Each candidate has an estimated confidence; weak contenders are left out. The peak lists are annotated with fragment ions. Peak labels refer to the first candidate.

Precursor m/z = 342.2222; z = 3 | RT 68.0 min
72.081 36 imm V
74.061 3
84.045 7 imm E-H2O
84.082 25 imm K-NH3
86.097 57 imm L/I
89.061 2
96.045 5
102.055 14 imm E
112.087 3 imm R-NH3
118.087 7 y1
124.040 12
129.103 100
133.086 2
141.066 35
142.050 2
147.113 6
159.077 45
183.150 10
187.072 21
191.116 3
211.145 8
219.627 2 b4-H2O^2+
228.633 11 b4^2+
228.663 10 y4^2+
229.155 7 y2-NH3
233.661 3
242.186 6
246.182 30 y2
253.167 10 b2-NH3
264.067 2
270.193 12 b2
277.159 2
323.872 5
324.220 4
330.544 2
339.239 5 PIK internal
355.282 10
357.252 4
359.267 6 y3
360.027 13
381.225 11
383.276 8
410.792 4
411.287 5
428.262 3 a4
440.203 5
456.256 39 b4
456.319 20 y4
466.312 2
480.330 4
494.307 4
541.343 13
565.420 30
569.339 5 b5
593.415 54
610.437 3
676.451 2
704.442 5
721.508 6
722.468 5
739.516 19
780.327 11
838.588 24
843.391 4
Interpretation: IRGELPIKV
Confidence: likely
Other contenders: GELRIPLKV (long shot)
Different peptides fit this precursor.
Neutral mass: 1023.645 Da

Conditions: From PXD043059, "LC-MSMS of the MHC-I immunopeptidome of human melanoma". Derived from Homo sapiens. Experimental condition: extract: MHC class I immunoprecipitated peptides. These are peptides measured without any protease digest. The peptides were measured on orbitrap.